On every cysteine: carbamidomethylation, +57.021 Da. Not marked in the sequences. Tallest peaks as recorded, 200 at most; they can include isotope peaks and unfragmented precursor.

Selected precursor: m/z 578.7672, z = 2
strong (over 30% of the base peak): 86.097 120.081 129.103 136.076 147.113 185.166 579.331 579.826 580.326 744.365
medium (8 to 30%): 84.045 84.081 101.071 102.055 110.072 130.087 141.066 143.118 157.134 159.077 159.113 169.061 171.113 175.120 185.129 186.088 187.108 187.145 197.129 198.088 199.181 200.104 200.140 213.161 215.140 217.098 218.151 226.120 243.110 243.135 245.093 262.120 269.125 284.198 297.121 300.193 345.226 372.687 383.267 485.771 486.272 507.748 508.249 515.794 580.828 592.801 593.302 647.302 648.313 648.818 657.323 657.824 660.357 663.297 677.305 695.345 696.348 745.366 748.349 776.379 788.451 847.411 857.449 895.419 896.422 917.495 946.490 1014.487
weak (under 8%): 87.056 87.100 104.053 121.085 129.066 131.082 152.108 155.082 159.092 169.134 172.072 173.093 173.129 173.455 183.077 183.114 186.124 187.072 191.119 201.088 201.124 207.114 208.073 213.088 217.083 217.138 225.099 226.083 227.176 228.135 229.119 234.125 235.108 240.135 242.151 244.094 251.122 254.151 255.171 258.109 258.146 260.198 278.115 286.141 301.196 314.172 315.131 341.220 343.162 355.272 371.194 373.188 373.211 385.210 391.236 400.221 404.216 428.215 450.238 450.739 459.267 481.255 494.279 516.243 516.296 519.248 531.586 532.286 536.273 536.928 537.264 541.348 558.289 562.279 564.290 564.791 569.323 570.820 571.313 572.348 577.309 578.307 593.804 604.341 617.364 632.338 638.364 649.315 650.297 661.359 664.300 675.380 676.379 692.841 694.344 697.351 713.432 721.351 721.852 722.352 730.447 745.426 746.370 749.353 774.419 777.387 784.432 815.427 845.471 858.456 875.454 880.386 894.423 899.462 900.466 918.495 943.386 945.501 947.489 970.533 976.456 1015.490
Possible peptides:
- FNFTGADQEK | highly likely, 90%
Modified residues: none | Precursor error: +0.2 ppm | Intensity explained: 15% | Observed mass: 1155.520 Da | Residues the ladder does not order: F1-N2, G5-A6, Q8-E9
Fragment matches:
84.05 → imm. E-H2O
84.08 → imm. K-NH3
87.06 → imm. N
101.07 → imm. Q
102.06 → imm. E
120.08 → imm. F
121.09 → imm. F isotope
129.10 → y1-H2O
130.09 → y1-NH3
147.11 → y1
234.13 → a2
245.09 → b2-NH3
258.15 → y2-H2O
262.12 → b2
404.22 → y3
519.25 → y4
647.30 → y6
748.35 → y7
749.35 → y7 isotope
895.42 → y8
896.42 → y8 isotope

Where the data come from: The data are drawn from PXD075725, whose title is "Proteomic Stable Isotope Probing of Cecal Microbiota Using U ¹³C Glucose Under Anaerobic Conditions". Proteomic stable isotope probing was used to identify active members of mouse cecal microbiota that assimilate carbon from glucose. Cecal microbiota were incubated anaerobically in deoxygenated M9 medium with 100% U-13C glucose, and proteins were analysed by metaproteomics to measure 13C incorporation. Experimental condition: organism: mouse cecal microbiota; treatment: 100% U-13C glucose labelling; medium: deoxygenated M9 medium with 0.3 g/L sodium thioglycolate; setting: anaerobic incubation. The digesting enzyme was trypsin. These are HCD spectra acquired on Orbitrap Fusion Lumos.